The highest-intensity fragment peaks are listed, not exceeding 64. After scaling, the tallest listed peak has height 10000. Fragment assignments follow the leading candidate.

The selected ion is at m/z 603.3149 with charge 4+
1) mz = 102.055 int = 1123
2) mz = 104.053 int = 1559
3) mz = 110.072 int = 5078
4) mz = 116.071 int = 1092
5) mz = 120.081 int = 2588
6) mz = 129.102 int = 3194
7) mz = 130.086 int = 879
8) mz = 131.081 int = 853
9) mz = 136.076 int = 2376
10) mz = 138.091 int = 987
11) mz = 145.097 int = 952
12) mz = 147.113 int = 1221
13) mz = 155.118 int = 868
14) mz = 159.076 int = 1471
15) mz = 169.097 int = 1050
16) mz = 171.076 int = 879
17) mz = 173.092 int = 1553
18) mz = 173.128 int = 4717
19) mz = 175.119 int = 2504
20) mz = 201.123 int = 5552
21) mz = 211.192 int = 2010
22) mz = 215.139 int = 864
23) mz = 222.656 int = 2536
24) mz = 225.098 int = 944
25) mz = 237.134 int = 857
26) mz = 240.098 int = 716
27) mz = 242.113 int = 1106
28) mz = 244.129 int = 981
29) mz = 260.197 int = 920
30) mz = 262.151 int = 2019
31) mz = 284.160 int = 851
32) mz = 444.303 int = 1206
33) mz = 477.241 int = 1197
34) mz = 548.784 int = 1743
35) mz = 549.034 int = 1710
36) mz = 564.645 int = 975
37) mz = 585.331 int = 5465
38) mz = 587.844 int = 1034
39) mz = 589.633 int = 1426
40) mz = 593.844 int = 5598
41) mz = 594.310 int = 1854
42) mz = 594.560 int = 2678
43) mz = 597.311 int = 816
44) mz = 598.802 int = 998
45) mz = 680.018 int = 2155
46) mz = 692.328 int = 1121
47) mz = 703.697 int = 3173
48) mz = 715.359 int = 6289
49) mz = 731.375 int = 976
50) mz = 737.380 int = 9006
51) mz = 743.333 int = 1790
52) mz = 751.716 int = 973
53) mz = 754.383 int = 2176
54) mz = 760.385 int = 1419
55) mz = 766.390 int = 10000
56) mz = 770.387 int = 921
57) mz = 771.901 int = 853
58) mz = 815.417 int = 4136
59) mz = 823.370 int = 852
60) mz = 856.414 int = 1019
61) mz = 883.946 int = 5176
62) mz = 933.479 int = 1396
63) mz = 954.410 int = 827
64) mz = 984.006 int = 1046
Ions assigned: 766.390 y21^3, 737.380 y20^3, 715.359 y12^2, 201.123 b2, 883.946 y15^2, 110.072 H immonium, 173.128 a2, 815.417 y14^2, 703.697 y19^3, 222.656 y3^2, 175.119 y1, 680.018 y18^3, 104.053 M immonium, 173.092 internal TA, 589.633 y15^3, 933.479 y16^2, 444.303 y3, 477.241 y12^3, 102.055 E immonium, 169.097 internal PA, 984.006 y17^2, 244.129 internal TAA, 145.097 internal TA-28, 225.098 internal HS, 237.134 internal VH, 771.901 y13^2, 284.160 b3-18
Candidate peptides:
* ISTAATVHSIPALEMEEADRLR: 0.99
Elemental formula: C102H172N30O35S; Mass error: -0.7 ppm; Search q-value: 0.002; From protein: UPF0699 transmembrane protein YdbS (ydbS, P96615); Observed mass: 2409.230 Da

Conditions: The biological material was derived from Bacillus subtilis subsp. subtilis str. 168. The digesting enzyme was trypsin. Acquisition instrument: Q Exactive HF.